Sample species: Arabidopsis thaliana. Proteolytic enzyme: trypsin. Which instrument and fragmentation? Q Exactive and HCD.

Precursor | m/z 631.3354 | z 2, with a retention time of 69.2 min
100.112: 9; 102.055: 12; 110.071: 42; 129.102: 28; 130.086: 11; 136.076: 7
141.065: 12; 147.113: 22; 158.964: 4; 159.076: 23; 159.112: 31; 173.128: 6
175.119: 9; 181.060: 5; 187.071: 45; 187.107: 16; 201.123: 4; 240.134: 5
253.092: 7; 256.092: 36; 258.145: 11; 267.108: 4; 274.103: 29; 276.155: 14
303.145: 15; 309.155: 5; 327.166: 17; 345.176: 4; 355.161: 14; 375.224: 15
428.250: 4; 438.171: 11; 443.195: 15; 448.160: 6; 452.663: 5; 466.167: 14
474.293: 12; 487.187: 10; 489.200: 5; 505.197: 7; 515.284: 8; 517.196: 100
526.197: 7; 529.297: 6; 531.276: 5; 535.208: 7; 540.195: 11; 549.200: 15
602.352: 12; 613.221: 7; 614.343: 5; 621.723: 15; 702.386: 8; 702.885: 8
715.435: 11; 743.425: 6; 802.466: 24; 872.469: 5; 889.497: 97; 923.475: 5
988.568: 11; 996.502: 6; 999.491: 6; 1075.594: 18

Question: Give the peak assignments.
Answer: 147.11 y1 +K; 276.16 y2 +E; 375.22 y3 +V; 474.29 y4 +V; 602.35 y5 +Q; 715.44 y6 +I; 802.47 y7 +S; 889.50 y8 +S; 988.57 y9 +V; 1075.59 y10 +S; 187.07 b2 +GE; 274.10 b3 +S; 129.10 y1-H2O; 130.09 y1-NH3; 258.15 y2-H2O; 872.47 y8-NH3; 529.30 y10-H2O²⁺; 256.09 b3-H2O; 355.16 b4-H2O; 159.08 a2; 159.11 int(SV-CO); 173.13 int(SI-CO); 187.11 int(SV); 201.12 int(SI); 428.25 int(SIQV); 102.06 immonium E

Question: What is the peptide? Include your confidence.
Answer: GESVSSIQVVEK - very high

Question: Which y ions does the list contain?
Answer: y1, y2, y3, y4, y5, y6, y7, y8, y9 and y10.